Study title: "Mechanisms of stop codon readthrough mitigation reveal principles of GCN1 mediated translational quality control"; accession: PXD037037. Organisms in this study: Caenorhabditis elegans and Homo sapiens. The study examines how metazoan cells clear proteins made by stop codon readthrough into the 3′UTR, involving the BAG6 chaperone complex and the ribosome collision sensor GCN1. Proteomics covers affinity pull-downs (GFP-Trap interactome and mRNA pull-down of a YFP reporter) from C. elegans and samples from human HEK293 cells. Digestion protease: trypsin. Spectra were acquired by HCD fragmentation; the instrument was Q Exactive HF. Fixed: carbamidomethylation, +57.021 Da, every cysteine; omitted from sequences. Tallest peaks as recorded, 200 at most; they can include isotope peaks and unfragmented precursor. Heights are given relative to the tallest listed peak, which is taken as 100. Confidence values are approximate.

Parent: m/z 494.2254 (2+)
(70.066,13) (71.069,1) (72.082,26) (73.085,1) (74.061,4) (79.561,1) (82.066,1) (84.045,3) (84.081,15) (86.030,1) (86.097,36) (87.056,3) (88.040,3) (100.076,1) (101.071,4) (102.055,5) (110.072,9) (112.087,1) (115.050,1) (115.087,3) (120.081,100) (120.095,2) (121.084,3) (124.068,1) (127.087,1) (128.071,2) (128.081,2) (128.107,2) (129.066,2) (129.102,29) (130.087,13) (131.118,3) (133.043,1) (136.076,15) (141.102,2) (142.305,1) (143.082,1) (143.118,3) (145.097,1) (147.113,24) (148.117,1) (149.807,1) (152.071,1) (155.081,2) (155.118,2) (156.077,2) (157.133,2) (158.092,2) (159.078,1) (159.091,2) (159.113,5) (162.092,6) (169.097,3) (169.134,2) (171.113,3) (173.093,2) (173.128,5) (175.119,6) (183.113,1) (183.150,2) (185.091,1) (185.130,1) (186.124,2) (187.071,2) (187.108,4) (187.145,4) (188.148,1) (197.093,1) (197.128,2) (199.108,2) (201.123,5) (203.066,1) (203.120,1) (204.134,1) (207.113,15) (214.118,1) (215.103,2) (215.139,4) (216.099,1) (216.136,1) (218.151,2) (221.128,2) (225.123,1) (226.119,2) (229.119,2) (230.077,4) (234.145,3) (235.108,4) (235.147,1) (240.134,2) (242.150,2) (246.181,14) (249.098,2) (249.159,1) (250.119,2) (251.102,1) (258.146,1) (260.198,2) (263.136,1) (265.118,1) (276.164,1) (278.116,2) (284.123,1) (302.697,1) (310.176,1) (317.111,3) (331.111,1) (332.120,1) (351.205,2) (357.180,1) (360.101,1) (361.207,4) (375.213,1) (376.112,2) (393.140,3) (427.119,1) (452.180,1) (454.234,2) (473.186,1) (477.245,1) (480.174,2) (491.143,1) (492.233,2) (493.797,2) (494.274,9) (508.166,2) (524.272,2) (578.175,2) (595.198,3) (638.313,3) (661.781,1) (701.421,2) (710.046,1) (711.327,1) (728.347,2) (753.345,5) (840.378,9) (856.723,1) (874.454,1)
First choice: FSDNYDVK
Assignment confidence: 99%
Mods: none; Chemical formula: C44H62N10O16; Theoretical neutral mass: 986.4345 Da; Cleavages seen: 7 of 7; From protein: Calcium/calmodulin-dependent protein kinase type II (unc-43, O62305); Location: 8-15; Taxon: Caenorhabditis elegans; Order not shown by the fragments: none
Assigned peaks: {"72.08": "Imm-V", "73.09": "Imm-V isotope", "84.08": "Imm-K-NH3", "87.06": "Imm-N", "88.04": "Imm-D", "120.08": "Imm-F", "121.08": "Imm-F isotope", "129.10": "y(1)-H2O", "130.09": "y(1)-NH3", "136.08": "Imm-Y", "147.11": "y(1)", "148.12": "y(1) isotope", "187.11": "internal DV-CO", "203.07": "internal SD", "207.11": "a(2)", "215.10": "internal DV", "230.08": "internal DN", "235.11": "b(2)", "246.18": "y(2)", "317.11": "internal SDN", "332.12": "b(3)-H2O", "361.21": "y(3)", "393.14": "internal DNY", "480.17": "internal SDNY", "508.17": "internal DNYD", "524.27": "y(4)", "638.31": "y(5)", "753.35": "y(6)", "840.38": "y(7)"}